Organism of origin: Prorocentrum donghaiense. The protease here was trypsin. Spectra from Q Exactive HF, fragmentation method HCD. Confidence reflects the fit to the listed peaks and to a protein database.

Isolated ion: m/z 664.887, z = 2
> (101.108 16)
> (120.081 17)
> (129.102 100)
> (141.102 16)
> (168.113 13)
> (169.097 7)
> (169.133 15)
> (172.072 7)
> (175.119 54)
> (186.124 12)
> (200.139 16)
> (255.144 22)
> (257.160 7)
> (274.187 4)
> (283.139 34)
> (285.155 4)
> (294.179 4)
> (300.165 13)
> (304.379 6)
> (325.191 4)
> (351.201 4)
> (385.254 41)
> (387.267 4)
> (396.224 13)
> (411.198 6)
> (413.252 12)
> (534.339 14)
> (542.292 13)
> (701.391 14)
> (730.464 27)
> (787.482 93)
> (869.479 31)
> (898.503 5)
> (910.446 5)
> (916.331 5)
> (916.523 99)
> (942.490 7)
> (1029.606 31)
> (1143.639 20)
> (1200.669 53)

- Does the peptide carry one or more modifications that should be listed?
  No modification to report.

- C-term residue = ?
  Arginine, written R.

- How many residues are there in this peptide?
  The peptide is 12 residues long.

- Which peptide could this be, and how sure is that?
  #1 KGNIEGPVFLVR	99%

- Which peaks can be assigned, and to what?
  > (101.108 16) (a(1))
> (120.081 17) (F immonium)
> (129.102 100) (n/a)
> (141.102 16) (n/a)
> (168.113 13) (b(2)-H2O)
> (169.097 7) (b(2)-NH3)
> (169.133 15) (n/a)
> (172.072 7) (int. GN)
> (175.119 54) (y(1))
> (186.124 12) (b(2))
> (200.139 16) (n/a)
> (255.144 22) (n/a)
> (257.160 7) (y(2)-NH3)
> (274.187 4) (y(2))
> (283.139 34) (b(3)-NH3)
> (285.155 4) (int. GNI)
> (294.179 4) (n/a)
> (300.165 13) (b(3))
> (304.379 6) (n/a)
> (325.191 4) (n/a)
> (351.201 4) (n/a)
> (385.254 41) (a(4))
> (387.267 4) (y(3))
> (396.224 13) (b(4)-NH3)
> (411.198 6) (n/a)
> (413.252 12) (b(4))
> (534.339 14) (y(4))
> (542.292 13) (b(5))
> (701.391 14) (n/a)
> (730.464 27) (y(6))
> (787.482 93) (y(7))
> (869.479 31) (n/a)
> (898.503 5) (y(8)-H2O)
> (910.446 5) (n/a)
> (916.331 5) (n/a)
> (916.523 99) (y(8))
> (942.490 7) (b(9))
> (1029.606 31) (y(9))
> (1143.639 20) (y(10))
> (1200.669 53) (y(11))

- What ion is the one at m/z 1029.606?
  Identity of m/z 1029.606: y(9) - the last 9 residues (IEGPVFLVR), charge 1+.

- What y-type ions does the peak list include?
  y1, y2, y3, y4, y6, y7, y8, y9, y10 and y11.

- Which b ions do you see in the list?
  b2, b3, b4, b5 and b9.